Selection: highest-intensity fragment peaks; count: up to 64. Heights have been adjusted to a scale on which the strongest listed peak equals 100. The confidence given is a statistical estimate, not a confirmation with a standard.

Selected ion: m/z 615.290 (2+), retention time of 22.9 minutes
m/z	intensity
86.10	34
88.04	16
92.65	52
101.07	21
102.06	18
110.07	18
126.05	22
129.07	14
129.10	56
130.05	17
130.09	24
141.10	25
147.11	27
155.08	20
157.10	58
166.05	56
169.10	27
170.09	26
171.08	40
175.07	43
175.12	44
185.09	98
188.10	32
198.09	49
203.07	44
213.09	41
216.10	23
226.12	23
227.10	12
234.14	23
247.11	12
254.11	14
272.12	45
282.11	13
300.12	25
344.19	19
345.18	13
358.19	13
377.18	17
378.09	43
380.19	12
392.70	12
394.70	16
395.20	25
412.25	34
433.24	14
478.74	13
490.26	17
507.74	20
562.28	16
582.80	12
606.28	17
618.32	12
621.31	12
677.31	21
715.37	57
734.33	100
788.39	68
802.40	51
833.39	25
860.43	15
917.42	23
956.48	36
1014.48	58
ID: QSPDSPQLSDR (0.99)
Mods: none
Theoretical neutral mass: 1228.5684 Da
Matched intensity: 29%
Taxon: Sparus aurata
Interpreted peaks: immonium L/I 86.10 | immonium D 88.04 | a1 101.07 | y1 175.12 | a2 188.10 | b2-H2O 198.09 | b2 216.10 | internal-SPD-H2O 282.11 | internal-SPD 300.12 | y6^2 358.19 | y3 377.18 | y7-H2O^2 392.70 | y4 490.26 | y9^2 507.74 | precursor-H2O^2 606.28 | y5 618.32 | y6 715.37 | y7 802.40 | y8 917.42 | y9 1014.48

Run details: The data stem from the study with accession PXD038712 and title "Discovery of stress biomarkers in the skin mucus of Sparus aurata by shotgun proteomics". This sample is of Sparus aurata origin. Experimental condition: material: skin mucus; treatment: hypoxia. Proteolytic enzyme: trypsin. Acquired on Q Exactive.